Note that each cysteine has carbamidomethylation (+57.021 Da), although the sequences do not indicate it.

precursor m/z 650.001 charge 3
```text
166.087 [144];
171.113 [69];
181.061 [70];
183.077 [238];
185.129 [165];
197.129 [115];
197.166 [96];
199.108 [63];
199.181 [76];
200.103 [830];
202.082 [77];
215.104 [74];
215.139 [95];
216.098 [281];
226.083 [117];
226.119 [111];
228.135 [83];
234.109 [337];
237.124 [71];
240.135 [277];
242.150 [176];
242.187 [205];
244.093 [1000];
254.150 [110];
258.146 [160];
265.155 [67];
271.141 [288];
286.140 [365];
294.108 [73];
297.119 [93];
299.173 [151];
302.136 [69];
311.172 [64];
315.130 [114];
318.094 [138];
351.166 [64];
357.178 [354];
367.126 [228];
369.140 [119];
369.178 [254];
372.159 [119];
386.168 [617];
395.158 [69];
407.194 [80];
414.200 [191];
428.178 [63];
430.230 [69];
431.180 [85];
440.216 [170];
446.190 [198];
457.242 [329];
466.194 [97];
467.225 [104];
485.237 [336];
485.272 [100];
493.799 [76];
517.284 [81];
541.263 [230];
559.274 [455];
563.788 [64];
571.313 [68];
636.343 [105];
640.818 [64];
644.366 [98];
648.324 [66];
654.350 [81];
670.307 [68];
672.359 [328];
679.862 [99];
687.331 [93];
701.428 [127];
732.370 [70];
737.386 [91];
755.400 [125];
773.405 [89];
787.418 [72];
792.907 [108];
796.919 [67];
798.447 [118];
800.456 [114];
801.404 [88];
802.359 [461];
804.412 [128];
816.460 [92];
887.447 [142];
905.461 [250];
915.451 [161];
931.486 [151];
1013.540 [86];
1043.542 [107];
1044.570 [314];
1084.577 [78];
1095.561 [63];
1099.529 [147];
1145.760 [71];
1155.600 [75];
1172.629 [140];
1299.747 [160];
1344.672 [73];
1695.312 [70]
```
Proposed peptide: DQLKSDDLKTAEKEITN
Match confidence: very high, 99%
Lower-ranked matches: nothing close
Matched intensity: 29% | Bond coverage: 11 of 16 | Taxon: Caenorhabditis elegans | Cleavage: one end was not made by the enzyme | Residues whose order the peaks leave open: D1-Q2, S5-D6, A11-E12, K13-E14, T16-N17
Marked peaks:
234.109  y2
804.412  y7
905.461  y8
517.284  y9 2+
732.370  y13 2+
244.093  b2
357.178  b3
485.272  b4
687.331  b6
802.359  b7
915.451  b8
1043.542  b9
1344.672  b12
801.404  b14 2+
887.447  y8-H2O
787.418  y14-H2O 2+
226.083  b2-H2O
670.307  b6-NH3
563.788  b10-H2O 2+
216.098  a2
302.136  int. TAE
318.094  int. SDD
430.230  int. KTAE
431.180  int. SDDL
446.190  int. KSDD

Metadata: In terms of species, the sample is from Caenorhabditis elegans. Sample details: strain: syp-4::ha(ie29); gfp::cosa-1(meIs8); genotype: HA-tagged SYP-4, GFP-tagged COSA-1; material: meiotic nuclei from germline; time: young adult (48 hours after L1); medium: peptone-enriched nematode growth medium with E. coli OP50; treatment: bait: anti-HA antibody (SYP-4::HA); extract: anti-HA immunoprecipitation, in-gel digestion. Enzymatic digestion was performed using chymotrypsin.